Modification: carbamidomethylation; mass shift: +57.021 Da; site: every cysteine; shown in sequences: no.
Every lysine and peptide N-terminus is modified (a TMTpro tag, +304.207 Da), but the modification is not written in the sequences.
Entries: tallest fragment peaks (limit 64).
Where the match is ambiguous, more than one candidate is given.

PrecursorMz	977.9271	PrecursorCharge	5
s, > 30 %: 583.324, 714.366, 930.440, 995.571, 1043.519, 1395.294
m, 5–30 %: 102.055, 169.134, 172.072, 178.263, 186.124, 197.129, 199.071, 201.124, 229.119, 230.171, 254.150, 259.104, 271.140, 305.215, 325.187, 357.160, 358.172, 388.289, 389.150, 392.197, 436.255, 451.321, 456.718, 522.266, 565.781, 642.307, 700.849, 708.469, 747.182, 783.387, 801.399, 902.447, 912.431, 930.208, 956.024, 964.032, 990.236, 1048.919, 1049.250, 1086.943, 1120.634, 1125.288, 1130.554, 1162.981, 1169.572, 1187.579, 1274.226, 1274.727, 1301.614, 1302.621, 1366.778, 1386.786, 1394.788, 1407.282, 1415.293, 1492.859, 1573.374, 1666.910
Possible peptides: {"MFMSELSGNVIDICPVGALTSKPYAFTARPWETRK": "high"}
Formula: C202[13C]21H353N49[15N]6O60S3
Precursor mass error: +0.8 ppm
Bonds covered: 17 of 34
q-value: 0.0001
Organism: Mus musculus
Precursor neutral mass: 4884.599 Da
Residues the ladder does not order: V10-I13, P15-V16, G17-L19, T20-K22, P23-R29, P30-E32, T33-R34
Peak annotations: immonium E = 102.06, internal-PV-CO = 169.13, internal-GN = 172.07, internal-PV = 197.13, internal-LS = 201.12, internal-ID = 229.12, internal-PVG = 254.15, internal-SGN = 259.10, internal-GNV = 271.14, cleaved tag = 305.22, internal-PVGA = 325.19, internal-CPV = 357.16, internal-SGNV = 358.17, internal-DIC = 389.15, b1+ = 436.26, y1+ = 451.32, b2+ = 583.32, y3+ = 708.47, b3+ = 714.37, b4-H2O+ = 783.39, b4+ = 801.40, a5+ = 902.45, b5-H2O+ = 912.43, y19+++ = 930.21, b5+ = 930.44, y13++ = 964.03, y21+++ = 995.57, b6+ = 1043.52, y22+++ = 1048.92, y22+++ iso1 = 1049.25, y6+ = 1120.63, b7+ = 1130.55, b8-H2O+ = 1169.57, b8+ = 1187.58, y16++ = 1274.23, y16++ iso1 = 1274.73, b9+ = 1301.61, b9+ iso1 = 1302.62, y19++ = 1394.79, y21++ = 1492.86

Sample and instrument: Biological source: Mus musculus. Recorded for this sample: material: heart. The proteins underwent trypsin digestion. The spectra come from Orbitrap Fusion Lumos, and fragmentation was by HCD.